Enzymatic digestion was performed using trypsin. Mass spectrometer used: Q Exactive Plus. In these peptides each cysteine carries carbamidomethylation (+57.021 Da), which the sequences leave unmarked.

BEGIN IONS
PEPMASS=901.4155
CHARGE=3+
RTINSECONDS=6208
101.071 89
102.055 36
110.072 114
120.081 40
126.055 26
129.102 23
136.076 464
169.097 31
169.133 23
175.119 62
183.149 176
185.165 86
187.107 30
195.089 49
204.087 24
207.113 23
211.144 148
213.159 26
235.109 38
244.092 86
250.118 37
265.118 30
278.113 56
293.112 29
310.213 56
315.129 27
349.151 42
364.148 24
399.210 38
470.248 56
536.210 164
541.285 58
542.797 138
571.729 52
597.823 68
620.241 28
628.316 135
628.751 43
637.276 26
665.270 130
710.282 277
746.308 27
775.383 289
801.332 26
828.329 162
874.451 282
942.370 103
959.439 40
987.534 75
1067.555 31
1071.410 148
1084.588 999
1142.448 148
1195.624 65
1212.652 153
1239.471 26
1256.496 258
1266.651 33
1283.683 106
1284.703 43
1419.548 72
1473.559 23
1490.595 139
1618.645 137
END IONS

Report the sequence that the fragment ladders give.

The precursor ion at m/z 901.4155 carries charge 3+, so its neutral mass is 2701.225 Da.

With water plus a proton (19.018) as the starting point, the y ladder from the C-terminus reads:
y1 175.119: +156.101 = R
y3 399.210: +224.091 = possibly H + S (order not shown)
y4 470.248: +71.038 = A
y5 541.285: +71.037 = A
y6 628.316: +87.031 = S
y7 775.383: +147.067 = F
y8 874.451: +99.068 = V
y9 987.534: +113.083 = L/I
y10 1084.588: +97.054 = P
y11 1212.652: +128.064 = Q
y12 1283.683: +71.031 = A
Taking the last y ion from MH+ leaves 1418.55 = an open gap

b ions: N-terminus first, starting mass one proton (1.007):
b2 195.089: +194.082 = possibly G + H (order not shown)
b(n) 665.270: +470.181 = an open gap
b(n) 828.329: +163.059 = Y
b(n) 942.370: +114.041 = N
b(n) 1071.410: +129.040 = E
b(n) 1142.448: +71.038 = A
b(n) 1256.496: +114.048 = N
b(n) 1419.548: +163.052 = Y
b(n) 1490.595: +71.047 = A
b(n) 1618.645: +128.050 = Q

Result: {194.082}{470.181}YNEANYAQPLVFSAA{224.091}R, incomplete where a mass is shown. Any L could be I.

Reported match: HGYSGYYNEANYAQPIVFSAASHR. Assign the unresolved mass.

HG accounts for the 194.082 gap (calc. 194.080).
YSGY accounts for the 470.181 gap (calc. 470.180).
SH accounts for the 224.091 gap (calc. 224.091).
Peptide mass: 2701.231 Da (calculated).

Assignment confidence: almost certain, 99%
Assignments: {"175.119": "y1", "399.210": "y3", "470.248": "y4", "541.285": "y5", "628.316": "y6", "775.383": "y7", "874.451": "y8", "987.534": "y9", "1084.588": "y10", "542.797": "y10^2", "1212.652": "y11", "1283.683": "y12", "195.089": "b2", "665.270": "b6", "828.329": "b7", "942.370": "b8", "1071.410": "b9", "536.210": "b9^2", "1142.448": "b10", "571.729": "b10^2", "1256.496": "b11", "628.751": "b11^2", "1419.548": "b12", "710.282": "b12^2", "1490.595": "b13", "1618.645": "b14", "1067.555": "y10-NH3", "1195.624": "y11-NH3", "597.823": "y11-H2O^2", "1266.651": "y12-NH3", "1239.471": "b11-NH3", "620.241": "b11-NH3^2", "1473.559": "b13-NH3", "637.276": "a6", "183.149": "int(PI-CO)", "185.165": "int(IV-CO)", "207.113": "int(YA-CO)", "211.144": "int(PI)", "213.159": "int(IV)", "235.109": "int(YA)", "244.092": "int(NE)", "250.118": "int(YN-CO)", "278.113": "int(YN)", "310.213": "int(PIV)", "315.129": "int(NEA)", "349.151": "int(ANY)", "101.071": "immonium Q", "102.055": "immonium E", "110.072": "immonium H", "120.081": "immonium F", "136.076": "immonium Y"}